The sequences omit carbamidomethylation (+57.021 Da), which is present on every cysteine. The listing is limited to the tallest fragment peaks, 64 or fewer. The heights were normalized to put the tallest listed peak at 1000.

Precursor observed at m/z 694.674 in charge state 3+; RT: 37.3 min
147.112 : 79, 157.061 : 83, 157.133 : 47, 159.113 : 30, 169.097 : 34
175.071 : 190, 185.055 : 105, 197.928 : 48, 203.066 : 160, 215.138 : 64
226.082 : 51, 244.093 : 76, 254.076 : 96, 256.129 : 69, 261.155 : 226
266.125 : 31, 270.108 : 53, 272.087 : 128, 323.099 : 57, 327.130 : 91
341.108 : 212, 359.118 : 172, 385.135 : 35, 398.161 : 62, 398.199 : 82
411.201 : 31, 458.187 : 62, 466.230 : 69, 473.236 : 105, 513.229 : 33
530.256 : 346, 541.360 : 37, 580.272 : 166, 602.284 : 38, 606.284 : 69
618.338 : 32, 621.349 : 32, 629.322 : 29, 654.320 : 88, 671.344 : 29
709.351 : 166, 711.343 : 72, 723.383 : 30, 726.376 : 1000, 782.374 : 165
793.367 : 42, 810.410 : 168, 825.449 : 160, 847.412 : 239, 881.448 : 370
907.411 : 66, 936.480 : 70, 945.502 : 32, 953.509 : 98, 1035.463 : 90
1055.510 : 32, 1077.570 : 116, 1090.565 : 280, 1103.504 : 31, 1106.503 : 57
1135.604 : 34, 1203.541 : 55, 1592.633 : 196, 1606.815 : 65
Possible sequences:
1. DSSSVASSGTLHQVPVGPDNK 0.99
Mods: none; Molecular formula: C86H140N26O34; Matched intensity: 56%; Cleavages seen: 11 of 20; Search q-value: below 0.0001; Neutral mass: 2081.000 Da
Ions assigned: 147.112 is y1; 261.155 is y2; 473.236 is y4; 530.256 is y5; 629.322 is y6; 726.376 is y7; 825.449 is y8; 953.509 is y9; 1090.565 is y10; 1606.815 is y16; 203.066 is b2; 513.229 is y5-NH3; 709.351 is y7-NH3; 936.480 is y9-NH3; 185.055 is b2-H2O; 272.087 is b3-H2O; 359.118 is b4-H2O; 458.187 is b5-H2O; 175.071 is a2; 215.138 is TL internal; 266.125 is HQ internal; 270.108 is GPD internal; 327.130 is PDN internal; 466.230 is PVGPD internal; 580.272 is PVGPDN internal

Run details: Sample species: Schistosoma mansoni. Sample details: material: esophageal fragment of adult worm; time: adult, 45 days after mouse infection. Proteolysis: trypsin. MS instrument: Q Exactive HF.